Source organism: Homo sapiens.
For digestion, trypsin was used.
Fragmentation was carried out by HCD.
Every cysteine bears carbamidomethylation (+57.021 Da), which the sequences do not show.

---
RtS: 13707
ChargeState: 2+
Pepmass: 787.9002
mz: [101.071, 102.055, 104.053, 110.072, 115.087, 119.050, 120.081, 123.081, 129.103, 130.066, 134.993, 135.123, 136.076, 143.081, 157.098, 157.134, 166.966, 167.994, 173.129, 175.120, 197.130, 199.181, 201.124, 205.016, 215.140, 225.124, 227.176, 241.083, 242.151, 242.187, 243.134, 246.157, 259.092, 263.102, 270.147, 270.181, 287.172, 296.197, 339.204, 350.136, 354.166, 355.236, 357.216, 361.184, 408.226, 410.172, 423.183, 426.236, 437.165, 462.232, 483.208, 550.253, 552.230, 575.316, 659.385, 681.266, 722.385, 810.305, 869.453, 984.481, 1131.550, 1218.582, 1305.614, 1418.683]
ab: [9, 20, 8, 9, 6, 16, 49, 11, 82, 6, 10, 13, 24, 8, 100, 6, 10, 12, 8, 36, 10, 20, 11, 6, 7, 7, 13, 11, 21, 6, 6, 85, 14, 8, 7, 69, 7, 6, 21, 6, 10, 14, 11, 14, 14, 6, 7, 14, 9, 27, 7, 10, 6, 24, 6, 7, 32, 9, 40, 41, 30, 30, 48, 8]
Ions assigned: 120.081 immonium F; 129.103 a1; 157.098 b1; 173.129 LS-CO internal; 175.120 y1; 197.130 LT-H2O internal; 201.124 LS internal; 215.140 LT internal; 242.187 a2; 246.157 y2; 263.102 FD internal; 270.181 b2; 339.204 b3-H2O; 350.136 SFD internal; 357.216 b3; 361.184 y3; 410.172 FDF internal; 426.236 b4-H2O; 437.165 SSFD internal; 462.232 y4; 575.316 y5; 722.385 y6; 869.453 y7; 984.481 y8; 1131.550 y9; 1218.582 y10; 1305.614 y11
Best hit: [Carbamyl]-LLSSFDFFLTDAR, 99%
PTMs: carbamylation on the N-terminus
Matched intensity: 68%
Organism: Homo sapiens
Residues whose order the peaks leave open: none